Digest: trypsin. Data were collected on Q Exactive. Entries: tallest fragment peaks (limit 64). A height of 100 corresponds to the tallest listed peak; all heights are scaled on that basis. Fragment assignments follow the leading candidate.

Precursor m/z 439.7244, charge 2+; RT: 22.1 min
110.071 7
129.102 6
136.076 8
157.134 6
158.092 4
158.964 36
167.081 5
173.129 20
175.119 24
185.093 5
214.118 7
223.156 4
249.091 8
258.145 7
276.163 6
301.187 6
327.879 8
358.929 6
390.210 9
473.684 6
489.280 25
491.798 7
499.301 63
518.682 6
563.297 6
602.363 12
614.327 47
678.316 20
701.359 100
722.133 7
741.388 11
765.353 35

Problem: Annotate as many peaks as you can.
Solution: y1 = 175.119 | y3 = 390.210 | y4 = 489.280 | y5 = 602.363 | y1-NH3 = 158.092 | a2 = 249.091

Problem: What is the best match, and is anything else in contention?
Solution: M[Oxidation]ELVNTR
Posterior probability: 99%

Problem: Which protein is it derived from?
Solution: Uncharacterized protein (TPE_2316, S5ZWL6, Treponema pedis), residues 80 to 86.